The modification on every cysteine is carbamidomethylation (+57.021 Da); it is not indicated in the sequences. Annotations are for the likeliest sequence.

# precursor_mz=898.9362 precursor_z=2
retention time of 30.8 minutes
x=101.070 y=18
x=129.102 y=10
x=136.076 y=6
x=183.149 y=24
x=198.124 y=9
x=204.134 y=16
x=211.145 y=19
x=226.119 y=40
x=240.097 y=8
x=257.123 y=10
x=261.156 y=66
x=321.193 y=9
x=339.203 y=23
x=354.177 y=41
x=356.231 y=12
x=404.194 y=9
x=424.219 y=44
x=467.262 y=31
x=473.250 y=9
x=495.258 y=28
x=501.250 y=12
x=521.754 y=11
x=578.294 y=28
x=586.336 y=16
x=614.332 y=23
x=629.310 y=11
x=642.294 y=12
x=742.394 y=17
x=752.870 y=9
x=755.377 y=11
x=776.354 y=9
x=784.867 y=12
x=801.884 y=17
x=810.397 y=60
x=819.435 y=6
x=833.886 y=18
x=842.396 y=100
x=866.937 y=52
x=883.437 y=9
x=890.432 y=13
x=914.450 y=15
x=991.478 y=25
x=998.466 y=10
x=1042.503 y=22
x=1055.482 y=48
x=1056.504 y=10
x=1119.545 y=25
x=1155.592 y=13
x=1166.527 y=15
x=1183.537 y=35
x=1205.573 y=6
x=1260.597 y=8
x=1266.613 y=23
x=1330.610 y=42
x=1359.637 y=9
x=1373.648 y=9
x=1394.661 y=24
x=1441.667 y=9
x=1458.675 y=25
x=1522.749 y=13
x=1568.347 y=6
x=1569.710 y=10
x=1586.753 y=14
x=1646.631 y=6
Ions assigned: {"204.134": "y2", "261.156": "y3", "424.219": "y4", "495.258": "y5", "642.294": "y6", "755.377": "y7", "883.437": "y8", "998.466": "y9", "1055.482": "y10", "1183.537": "y11", "1330.610": "y12", "1458.675": "y13", "1586.753": "y14", "842.396": "y15 2+", "211.145": "b2", "339.203": "b3", "467.262": "b4", "614.332": "b5", "742.394": "b6", "914.450": "b8", "1042.503": "b9", "1155.592": "b10", "1373.648": "b12", "129.102": "y1-H2O", "578.294": "y6-CH4SO", "819.435": "y8-CH4SO", "1119.545": "y11-CH4SO", "1166.527": "y11-NH3", "1266.613": "y12-CH4SO", "1441.667": "y13-NH3", "1569.710": "y14-NH3", "784.867": "y14-H2O 2+", "810.397": "y15-CH4SO 2+", "833.886": "y15-NH3 2+", "321.193": "b3-H2O", "183.149": "a2", "586.336": "a5", "866.937": "precursor-CH4SO 2+", "890.432": "precursor-NH3 2+", "198.124": "internal PQ-CO", "226.119": "internal PQ", "257.123": "internal QQ", "354.177": "internal PQQ", "404.194": "internal QQF", "501.250": "internal PQQF", "629.310": "internal PQQFQ", "101.070": "Imm-Q", "136.076": "Imm-Y"}
Candidate: LPQQFQGDQLM(+15.99)AYGGK, confident
Calculated monoisotopic mass: 1795.8563 Da | Bonds covered: 14 of 15 | Species: Homo sapiens

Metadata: The sample was obtained from Homo sapiens. Digested with trypsin. Fragmented by HCD.